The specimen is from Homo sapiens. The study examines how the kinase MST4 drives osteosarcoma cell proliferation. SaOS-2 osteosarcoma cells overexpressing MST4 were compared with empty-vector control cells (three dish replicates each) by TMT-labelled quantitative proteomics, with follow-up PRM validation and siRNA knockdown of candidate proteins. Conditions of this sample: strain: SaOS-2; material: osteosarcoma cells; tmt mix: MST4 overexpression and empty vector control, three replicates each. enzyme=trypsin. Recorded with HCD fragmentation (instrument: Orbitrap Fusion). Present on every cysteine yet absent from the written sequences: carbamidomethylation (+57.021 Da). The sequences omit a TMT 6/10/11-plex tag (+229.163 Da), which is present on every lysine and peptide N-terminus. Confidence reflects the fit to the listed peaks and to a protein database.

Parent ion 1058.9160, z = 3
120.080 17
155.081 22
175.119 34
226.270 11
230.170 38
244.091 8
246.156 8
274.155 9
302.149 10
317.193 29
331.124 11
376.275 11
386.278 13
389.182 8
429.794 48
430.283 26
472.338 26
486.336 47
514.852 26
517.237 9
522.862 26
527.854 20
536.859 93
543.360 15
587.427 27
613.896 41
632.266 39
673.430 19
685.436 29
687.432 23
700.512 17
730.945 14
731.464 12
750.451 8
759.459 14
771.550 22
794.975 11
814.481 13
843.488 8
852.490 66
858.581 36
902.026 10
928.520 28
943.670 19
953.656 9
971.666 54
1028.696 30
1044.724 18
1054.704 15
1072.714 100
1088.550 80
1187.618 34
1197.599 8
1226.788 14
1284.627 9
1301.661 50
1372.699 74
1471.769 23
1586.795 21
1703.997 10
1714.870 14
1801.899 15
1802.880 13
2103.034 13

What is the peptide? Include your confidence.
KLASLTPGFSGADVANVCNEAALIAAR [99%]

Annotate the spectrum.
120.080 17 imm(F)
155.081 22 int. PG
175.119 34 y1
226.270 11 n/a
230.170 38 intact tag
244.091 8 int. NE
246.156 8 y2
274.155 9 n/a
302.149 10 int. PGF
317.193 29 y3
331.124 11 int. SGAD
376.275 11 n/a
386.278 13 b3++
389.182 8 int. PGFS
429.794 48 b4++
430.283 26 n/a
472.338 26 n/a
486.336 47 b5++
514.852 26 n/a
517.237 9 int. PGFSGA
522.862 26 n/a
527.854 20 b6-H2O++
536.859 93 b6++
543.360 15 y5
587.427 27 b1
613.896 41 b8++
632.266 39 n/a
673.430 19 n/a
685.436 29 y7
687.432 23 b9++
700.512 17 b2
730.945 14 b10++
731.464 12 n/a
750.451 8 b11-H2O++
759.459 14 b11++
771.550 22 b3
794.975 11 b12++
814.481 13 y8
843.488 8 b13-H2O++
852.490 66 b13++
858.581 36 b4
902.026 10 b14++
928.520 28 y9
943.670 19 a5
953.656 9 b5-H2O
971.666 54 b5
1028.696 30 n/a
1044.724 18 a6
1054.704 15 b6-H2O
1072.714 100 b6
1088.550 80 y10
1187.618 34 y11
1197.599 8 n/a
1226.788 14 b8
1284.627 9 y12-NH3
1301.661 50 y12
1372.699 74 y13
1471.769 23 y14
1586.795 21 y15
1703.997 10 n/a
1714.870 14 n/a
1801.899 15 y18
1802.880 13 n/a
2103.034 13 y21

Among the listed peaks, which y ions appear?
y1, y2, y3, y5, y7, y8, y9, y10, y11, y12, y13, y14, y15, y18 and y21.

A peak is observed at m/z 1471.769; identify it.
The peak at m/z 1471.769 is the ion y14, which here means the last 14 residues (VANVCNEAALIAAR), charge 1+.

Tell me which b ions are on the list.
b1, b2, b3, b4, b5, b6, b8, b9, b10, b11, b12, b13 and b14.